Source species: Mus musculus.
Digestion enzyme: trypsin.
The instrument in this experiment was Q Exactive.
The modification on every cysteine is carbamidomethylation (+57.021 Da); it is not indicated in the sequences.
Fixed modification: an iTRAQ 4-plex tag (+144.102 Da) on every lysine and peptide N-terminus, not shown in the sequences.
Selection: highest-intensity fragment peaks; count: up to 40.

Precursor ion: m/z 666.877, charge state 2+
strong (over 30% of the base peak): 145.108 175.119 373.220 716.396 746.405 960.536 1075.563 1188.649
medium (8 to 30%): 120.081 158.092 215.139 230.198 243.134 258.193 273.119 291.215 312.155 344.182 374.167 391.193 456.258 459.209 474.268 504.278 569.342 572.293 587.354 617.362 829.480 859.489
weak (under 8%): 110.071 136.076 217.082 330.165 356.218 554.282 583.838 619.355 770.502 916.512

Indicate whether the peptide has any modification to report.
No, none to report.

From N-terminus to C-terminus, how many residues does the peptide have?
Its length is 10 residues.

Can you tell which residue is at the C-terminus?
R (arginine).

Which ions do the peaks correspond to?
y1 +R 175.119; y3 +TD 391.193; y4 +I 504.278; y5 +I 617.362; y6 +E 746.405; y7 +I 859.489; y8 +T 960.536; y9 +D 1075.563; b1 +I 258.193; b2 +D 373.220; b3 +T 474.268; b4 +I 587.354; b5 +E 716.396; b6 +I 829.480; y1-NH3 158.092; y2-NH3 273.119; y3-NH3 374.167; b3-H2O 456.258; b4-H2O 569.342; a1 230.198; TI internal 215.139; DT internal 217.082; IE internal 243.134; DTI-H2O internal 312.155; DTI internal 330.165; TIE internal 344.182; IEI internal 356.218; DTIE internal 459.209; tag ion 145.108

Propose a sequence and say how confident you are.
IDTIEIITDR
How sure: 99%
Alternative assignments: none found

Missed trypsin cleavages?
There are none.

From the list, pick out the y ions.
y1, y3, y4, y5, y6, y7, y8 and y9.

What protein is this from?
Heterogeneous nuclear ribonucleoproteins A2/B1 (Hnrnpa2b1, O88569), residues 138 to 147.